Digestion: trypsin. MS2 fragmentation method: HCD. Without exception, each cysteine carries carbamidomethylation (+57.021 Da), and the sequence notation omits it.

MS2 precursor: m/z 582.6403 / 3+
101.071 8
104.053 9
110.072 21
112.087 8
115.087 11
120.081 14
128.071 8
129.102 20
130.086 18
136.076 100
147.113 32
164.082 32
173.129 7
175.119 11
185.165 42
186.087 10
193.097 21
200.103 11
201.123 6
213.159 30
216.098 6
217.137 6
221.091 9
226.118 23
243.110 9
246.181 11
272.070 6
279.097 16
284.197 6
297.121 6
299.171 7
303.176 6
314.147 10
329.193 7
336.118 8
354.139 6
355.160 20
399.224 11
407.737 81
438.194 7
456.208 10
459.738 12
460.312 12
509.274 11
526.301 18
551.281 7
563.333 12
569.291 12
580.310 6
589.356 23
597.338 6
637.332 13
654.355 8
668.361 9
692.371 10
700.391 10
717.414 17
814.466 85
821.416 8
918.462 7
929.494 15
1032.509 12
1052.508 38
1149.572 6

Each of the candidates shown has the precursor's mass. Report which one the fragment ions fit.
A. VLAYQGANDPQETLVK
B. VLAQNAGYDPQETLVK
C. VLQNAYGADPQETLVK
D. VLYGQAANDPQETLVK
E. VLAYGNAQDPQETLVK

Option B.

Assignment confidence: 0.99
Assigned peaks: 147.113 [y1]; 246.181 [y2]; 460.312 [y4]; 589.356 [y5]; 717.414 [y6]; 814.466 [y7]; 407.737 [y7 2+]; 929.494 [y8]; 1149.572 [y10]; 213.159 [b2]; 284.197 [b3]; 526.301 [b5]; 597.338 [b6]; 654.355 [b7]; 129.102 [y1-H2O]; 130.086 [y1-NH3]; 700.391 [y6-NH3]; 399.224 [y7-NH3 2+]; 509.274 [b5-NH3]; 580.310 [b6-NH3]; 637.332 [b7-NH3]; 185.165 [a2]; 186.087 [int. NA]; 193.097 [int. GY-CO]; 200.103 [int. AQ]; 221.091 [int. GY]; 226.118 [int. PQ]; 243.110 [int. QN]; 279.097 [int. YD]; 314.147 [int. AQN]; 336.118 [int. GYD]; 355.160 [int. PQE]; 456.208 [int. PQET]; 569.291 [int. PQETL]; 668.361 [int. PQETLV]; 101.071 [Imm-Q]; 136.076 [Imm-Y]